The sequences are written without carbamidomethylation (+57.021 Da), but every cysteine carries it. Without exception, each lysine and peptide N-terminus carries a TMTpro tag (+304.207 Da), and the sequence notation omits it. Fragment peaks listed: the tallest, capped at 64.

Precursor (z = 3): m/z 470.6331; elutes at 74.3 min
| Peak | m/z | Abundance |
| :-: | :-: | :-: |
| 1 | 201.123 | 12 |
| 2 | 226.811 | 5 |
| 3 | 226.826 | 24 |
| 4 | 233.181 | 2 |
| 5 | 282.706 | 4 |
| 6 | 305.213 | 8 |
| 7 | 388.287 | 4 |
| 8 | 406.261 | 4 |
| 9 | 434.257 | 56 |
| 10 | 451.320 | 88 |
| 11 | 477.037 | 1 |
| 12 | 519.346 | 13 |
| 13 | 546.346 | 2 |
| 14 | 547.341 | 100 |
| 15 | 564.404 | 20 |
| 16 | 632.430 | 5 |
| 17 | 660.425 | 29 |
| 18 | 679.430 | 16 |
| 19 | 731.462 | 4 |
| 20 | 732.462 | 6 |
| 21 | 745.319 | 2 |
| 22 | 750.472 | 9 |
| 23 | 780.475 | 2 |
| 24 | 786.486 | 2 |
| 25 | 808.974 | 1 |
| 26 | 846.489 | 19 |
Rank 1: ELIADLK [98%]
Bonds covered: 6 of 6
Source protein: Putative N6-adenine-specific DNA methylase (Bd0946, Q6MPB2)
Residues: 344-350
Neutral mass: 1408.877 Da
Annotation: y2^2 282.706, intact tag 305.213, a1 406.261, b1 434.257, y1 451.320, a2 519.346, b2 547.341, y2 564.404, a3 632.430, b3 660.425, y3 679.430, b4 731.462, y4-H2O 732.462, y4 750.472, b5 846.489

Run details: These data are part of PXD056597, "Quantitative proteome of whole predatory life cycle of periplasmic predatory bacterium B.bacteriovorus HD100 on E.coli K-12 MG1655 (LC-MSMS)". Species sampled: Bdellovibrio bacteriovorus HD100. Experimental condition: strain: HD100 and K-12 MG1655; material: cell pellet; genotype: wild type; medium: Ca/HEPES buffer. Digestion of the proteins employed trypsin. Tandem mass spectra were obtained on Orbitrap Fusion Lumos.